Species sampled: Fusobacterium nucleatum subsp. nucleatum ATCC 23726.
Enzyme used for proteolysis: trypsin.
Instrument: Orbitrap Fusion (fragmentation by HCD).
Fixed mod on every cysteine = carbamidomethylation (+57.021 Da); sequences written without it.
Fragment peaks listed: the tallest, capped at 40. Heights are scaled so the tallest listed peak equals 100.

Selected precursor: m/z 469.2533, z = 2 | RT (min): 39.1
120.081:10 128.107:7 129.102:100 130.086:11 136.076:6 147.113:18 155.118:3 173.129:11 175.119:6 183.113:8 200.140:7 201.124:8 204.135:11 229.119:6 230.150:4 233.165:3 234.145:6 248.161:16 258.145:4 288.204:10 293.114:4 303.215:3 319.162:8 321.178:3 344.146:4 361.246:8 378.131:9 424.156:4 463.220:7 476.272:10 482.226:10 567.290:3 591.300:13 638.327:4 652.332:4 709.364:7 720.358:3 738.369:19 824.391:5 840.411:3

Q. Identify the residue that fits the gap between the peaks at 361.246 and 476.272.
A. Peak-to-peak difference 115.026; matches aspartate (D), residue mass 115.027.

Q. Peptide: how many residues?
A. Its length is 8 residues.

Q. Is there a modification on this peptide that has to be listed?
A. No, there is none to report.

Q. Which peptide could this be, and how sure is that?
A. AKFDDLTK [very high]

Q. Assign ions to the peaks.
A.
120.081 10 imm(F)
128.107 7 unassigned
129.102 100 y1-H2O
130.086 11 y1-NH3
136.076 6 unassigned
147.113 18 y1
155.118 3 unassigned
173.129 11 unassigned
175.119 6 unassigned
183.113 8 b2-NH3
200.140 7 b2
201.124 8 unassigned
204.135 11 unassigned
229.119 6 unassigned
230.150 4 y2-H2O
233.165 3 unassigned
234.145 6 unassigned
248.161 16 y2
258.145 4 unassigned
288.204 10 unassigned
293.114 4 unassigned
303.215 3 unassigned
319.162 8 unassigned
321.178 3 unassigned
344.146 4 DDL internal
361.246 8 y3
378.131 9 FDD internal
424.156 4 unassigned
463.220 7 unassigned
476.272 10 y4
482.226 10 unassigned
567.290 3 unassigned
591.300 13 y5
638.327 4 unassigned
652.332 4 unassigned
709.364 7 unassigned
720.358 3 y6-H2O
738.369 19 y6
824.391 5 unassigned
840.411 3 unassigned
Likely co-fragmented peptide: LDAAQTYR, 2+, precursor 469.24. Ions: y1 175.119, b2 229.119, y4 567.290, y5 638.327, y6 709.364, y7 824.391